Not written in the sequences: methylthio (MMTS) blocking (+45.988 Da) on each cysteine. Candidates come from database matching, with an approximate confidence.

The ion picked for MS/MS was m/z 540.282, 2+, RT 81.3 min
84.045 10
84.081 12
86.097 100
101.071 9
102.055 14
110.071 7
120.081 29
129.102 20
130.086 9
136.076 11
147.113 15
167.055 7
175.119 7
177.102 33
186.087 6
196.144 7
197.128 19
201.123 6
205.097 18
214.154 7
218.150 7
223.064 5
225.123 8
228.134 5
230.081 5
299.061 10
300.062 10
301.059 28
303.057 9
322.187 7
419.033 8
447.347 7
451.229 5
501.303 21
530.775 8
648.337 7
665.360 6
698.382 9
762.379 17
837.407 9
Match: GFINM(+15.99)PSVAK (near certain)
Molecular formula: C48H78N12O14S | Cleavages seen: 6 of 9 | Precursor neutral mass: 1078.549 Da | Order not fixed by the main ion series: G1-F2, P6-V8
Interpreted peaks: y1 +K 147.11 | y2 +A 218.15 | y5 +PSV 501.30 | y6 +M(+15.99) 648.34 | y7 +N 762.38 | b2 +GF 205.10 | y1-H2O 129.10 | y1-NH3 130.09 | y2-NH3 201.12 | y7-CH4SO 698.38 | a2 177.10 | int IN 228.13 | imm(K-NH3) 84.08 | imm(L/I) 86.10 | imm(F) 120.08

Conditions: Taxonomy: Homo sapiens. The sample: strain: HEK293T; material: cells (anti-FLAG immunoprecipitate); time: 48 h after transfection. The peptides come from proteins digested with trypsin. Run on Q Exactive, fragmented with HCD.